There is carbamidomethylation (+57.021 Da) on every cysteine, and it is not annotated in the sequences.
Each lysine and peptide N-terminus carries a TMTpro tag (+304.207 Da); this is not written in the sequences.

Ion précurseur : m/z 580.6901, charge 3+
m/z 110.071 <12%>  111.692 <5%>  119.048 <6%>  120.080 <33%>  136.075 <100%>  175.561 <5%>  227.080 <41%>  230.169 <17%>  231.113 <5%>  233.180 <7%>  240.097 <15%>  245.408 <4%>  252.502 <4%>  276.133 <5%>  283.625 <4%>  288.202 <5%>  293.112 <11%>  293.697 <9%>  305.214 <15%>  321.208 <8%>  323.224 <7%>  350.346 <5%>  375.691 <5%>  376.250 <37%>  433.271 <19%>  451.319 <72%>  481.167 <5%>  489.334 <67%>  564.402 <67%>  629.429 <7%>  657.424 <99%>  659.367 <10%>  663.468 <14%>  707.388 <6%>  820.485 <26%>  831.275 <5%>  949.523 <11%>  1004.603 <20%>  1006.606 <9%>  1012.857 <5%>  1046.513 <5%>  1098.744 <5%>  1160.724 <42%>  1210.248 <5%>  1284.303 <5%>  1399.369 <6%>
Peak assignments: {"y1": 451.32, "y2": 564.40, "y3": 663.47, "b1": 376.25, "b2": 489.33, "b4": 657.42, "b5": 820.49, "b6": 949.52, "a4": 629.43, "internal YE": 293.11, "immonium Y": 136.08, "whole tag": 305.21}
Proposed peptides:
- ALPAYEQVLK: confident, 99%
Error: +0.4 ppm; Intensity explained: 60%; Bonds covered: 8 of 9; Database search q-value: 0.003; Observed mass: 1739.048 Da; Specificity: one end was not made by the enzyme; Residues whose order the peaks leave open: P3-A4

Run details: Enzyme used for proteolysis: trypsin. Instrument for these spectra: Orbitrap Exploris 480. These are deconvoluted peaks, so an ion of higher charge, the precursor included, can appear at its 1+ m/z.